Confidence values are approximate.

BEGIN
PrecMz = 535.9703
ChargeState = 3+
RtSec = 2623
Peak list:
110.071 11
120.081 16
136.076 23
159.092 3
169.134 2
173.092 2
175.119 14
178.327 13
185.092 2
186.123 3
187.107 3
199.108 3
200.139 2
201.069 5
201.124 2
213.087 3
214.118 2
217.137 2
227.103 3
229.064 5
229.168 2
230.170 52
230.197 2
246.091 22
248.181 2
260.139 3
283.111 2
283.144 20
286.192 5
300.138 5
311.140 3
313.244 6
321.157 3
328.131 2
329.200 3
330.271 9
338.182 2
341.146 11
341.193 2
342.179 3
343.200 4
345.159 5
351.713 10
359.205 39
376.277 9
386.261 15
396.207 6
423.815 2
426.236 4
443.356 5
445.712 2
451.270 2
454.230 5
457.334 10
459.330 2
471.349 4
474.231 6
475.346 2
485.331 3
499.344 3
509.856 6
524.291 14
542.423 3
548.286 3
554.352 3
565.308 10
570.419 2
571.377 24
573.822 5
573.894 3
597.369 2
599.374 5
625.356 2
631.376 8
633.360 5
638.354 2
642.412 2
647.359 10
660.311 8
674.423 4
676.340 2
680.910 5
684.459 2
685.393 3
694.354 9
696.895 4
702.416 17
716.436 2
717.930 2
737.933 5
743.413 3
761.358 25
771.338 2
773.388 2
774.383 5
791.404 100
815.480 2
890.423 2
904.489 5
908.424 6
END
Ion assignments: {"Y immonium": 136.076, "y1": 175.119, "b2-NH3": 229.064, "tag ion": 230.170, "b2": 246.091, "y2-NH3": 321.157, "b3-NH3": 328.131, "y2": 338.182, "int PEN": 341.146, "b4-NH3^2": 343.200, "b3": 345.159, "b4^2": 351.713, "y6^2": 396.207, "y3": 451.270, "int IPEN": 454.230, "y4-NH3": 548.286, "y4": 565.308, "int VK[TMT6plex]I": 570.419, "int NVK[TMT6plex]": 571.377, "y8^2": 631.376, "a4": 674.423, "y5-H2O": 676.340, "y9^2": 680.910, "int NVK[TMT6plex]I": 684.459, "b4-NH3": 685.393, "y5": 694.354, "b4": 702.416, "y10^2": 737.933, "y6-H2O": 773.388, "y6-NH3": 774.383, "y6": 791.404, "y7": 904.489}
Peptide: MNVK[TMT6plex]IPENIYR (0.99)
Molecular formula: C69[13C]4H121N18[15N]O19S
Explained intensity: 50%
Cleavages seen: 10 of 10
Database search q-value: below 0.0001
Protein: Leucine-rich PPR motif-containing protein, mitochondrial (LRPPRC, P42704)
Neutral mass: 1604.889 Da
Stretches of unproven order: none

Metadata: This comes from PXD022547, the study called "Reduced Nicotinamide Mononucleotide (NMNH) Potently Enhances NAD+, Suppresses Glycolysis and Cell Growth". Species sampled: Homo sapiens. Experimental condition: material: cultured cells. Digestion was done with trypsin. Fragment spectra were generated by HCD and measured on Orbitrap Fusion Lumos.